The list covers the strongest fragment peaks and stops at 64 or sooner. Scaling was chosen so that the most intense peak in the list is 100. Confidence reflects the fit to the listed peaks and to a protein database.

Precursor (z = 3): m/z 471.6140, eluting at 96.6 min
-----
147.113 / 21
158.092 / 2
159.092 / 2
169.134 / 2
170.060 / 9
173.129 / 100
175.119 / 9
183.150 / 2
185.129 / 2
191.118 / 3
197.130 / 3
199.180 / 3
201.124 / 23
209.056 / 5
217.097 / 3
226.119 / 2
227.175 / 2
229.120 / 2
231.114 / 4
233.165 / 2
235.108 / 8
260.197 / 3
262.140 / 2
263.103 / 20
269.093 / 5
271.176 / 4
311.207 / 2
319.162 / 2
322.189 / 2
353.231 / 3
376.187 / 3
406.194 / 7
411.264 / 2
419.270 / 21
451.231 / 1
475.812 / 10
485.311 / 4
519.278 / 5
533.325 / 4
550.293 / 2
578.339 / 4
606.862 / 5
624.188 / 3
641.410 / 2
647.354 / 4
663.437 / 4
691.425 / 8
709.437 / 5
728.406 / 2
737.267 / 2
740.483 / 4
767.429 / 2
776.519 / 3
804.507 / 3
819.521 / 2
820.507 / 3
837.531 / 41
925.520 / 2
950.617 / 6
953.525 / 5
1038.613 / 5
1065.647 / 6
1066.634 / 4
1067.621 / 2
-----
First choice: SLFDLPVRPGAIK
Certainty: secure
Formula: C66H109N17O17
Precursor error: +1.0 ppm
Bond coverage: 9 of 12
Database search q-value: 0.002
Measured neutral mass: 1411.820 Da
Order not shown by the fragments: S1-L2, P9-A11
What each peak is: 147.113 -> y1; 260.197 -> y2; 485.311 -> y5; 641.410 -> y6; 740.483 -> y7; 837.531 -> y8; 419.270 -> y8++; 950.617 -> y9; 475.812 -> y9++; 1065.647 -> y10; 533.325 -> y10++; 606.862 -> y11++; 201.124 -> b2; 820.507 -> y8-NH3; 173.129 -> a2; 169.134 -> internal PV-CO; 185.129 -> internal AI; 197.130 -> internal PV; 226.119 -> internal PGA; 229.120 -> internal DL; 235.108 -> internal FD-CO; 263.103 -> internal FD; 353.231 -> internal PVR; 376.187 -> internal LFD; 578.339 -> internal PVRPGA

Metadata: The sample was obtained from Bombyx mori. Sample conditions: material: whole animal; time: egg, freshly laid (white); stage: egg. Cleaved with trypsin. Peptides were fragmented with HCD and the spectra were recorded on Orbitrap Exploris 480.